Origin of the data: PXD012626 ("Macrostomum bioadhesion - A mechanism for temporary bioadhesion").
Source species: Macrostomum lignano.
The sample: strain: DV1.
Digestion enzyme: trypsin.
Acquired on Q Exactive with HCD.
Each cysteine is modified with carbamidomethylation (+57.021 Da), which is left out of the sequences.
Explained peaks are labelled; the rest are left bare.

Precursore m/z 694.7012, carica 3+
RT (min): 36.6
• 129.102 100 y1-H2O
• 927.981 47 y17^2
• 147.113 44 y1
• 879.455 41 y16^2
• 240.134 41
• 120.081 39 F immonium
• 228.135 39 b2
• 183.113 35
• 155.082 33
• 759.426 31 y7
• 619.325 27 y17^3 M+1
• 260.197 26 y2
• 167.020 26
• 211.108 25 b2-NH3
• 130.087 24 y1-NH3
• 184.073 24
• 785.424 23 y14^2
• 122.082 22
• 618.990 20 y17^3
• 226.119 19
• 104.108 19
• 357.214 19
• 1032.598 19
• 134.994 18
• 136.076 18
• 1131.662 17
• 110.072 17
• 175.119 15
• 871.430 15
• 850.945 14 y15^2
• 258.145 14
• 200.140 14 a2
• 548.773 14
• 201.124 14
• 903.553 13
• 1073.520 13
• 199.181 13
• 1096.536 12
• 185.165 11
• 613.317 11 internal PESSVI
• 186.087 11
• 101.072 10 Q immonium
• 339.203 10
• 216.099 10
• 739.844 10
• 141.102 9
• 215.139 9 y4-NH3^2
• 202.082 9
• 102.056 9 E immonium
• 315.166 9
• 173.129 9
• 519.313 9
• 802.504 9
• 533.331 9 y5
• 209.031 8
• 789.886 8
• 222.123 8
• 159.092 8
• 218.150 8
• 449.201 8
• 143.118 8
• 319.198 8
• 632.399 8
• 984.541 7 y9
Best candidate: LNPGMGFRPQPQPESSVIK
Certainty: 99%
Chemical formula: C92H148N26O27S; Calculated mass: 2081.0728 Da; Error: +4.3 ppm; Matched intensity: 48%; Bonds covered: 9 of 18